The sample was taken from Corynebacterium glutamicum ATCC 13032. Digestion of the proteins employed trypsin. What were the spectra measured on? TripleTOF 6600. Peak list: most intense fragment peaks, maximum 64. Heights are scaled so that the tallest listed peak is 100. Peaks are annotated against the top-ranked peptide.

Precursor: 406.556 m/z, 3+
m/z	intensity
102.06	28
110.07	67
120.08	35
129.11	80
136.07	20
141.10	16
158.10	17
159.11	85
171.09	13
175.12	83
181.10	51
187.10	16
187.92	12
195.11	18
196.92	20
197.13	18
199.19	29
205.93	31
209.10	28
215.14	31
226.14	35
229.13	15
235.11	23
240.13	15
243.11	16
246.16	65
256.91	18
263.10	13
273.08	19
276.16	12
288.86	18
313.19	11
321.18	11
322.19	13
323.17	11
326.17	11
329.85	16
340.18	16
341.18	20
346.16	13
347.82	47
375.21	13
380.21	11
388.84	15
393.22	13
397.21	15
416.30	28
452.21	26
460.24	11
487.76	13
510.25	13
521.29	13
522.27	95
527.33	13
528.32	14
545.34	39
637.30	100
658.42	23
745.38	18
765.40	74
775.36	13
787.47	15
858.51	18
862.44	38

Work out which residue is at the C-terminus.
The residue is arginine (R).

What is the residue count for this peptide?
Residue count: 10.

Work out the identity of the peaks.
175.12 y1 | 246.16 y2 | 375.21 y3 | 522.27 y4 | 637.30 y5 | 765.40 y6 | 862.44 y7 | 158.10 y1-NH3 | 229.13 y2-NH3 | 340.18 b6-NH3++ | 120.08 F immonium

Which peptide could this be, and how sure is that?
LLEPKDFEAR (99%)
Probably co-isolated: SVALHASTAELEKIR (4+), giving 416.30 y3 | 545.34 y4 | 787.47 y6 | 858.51 y7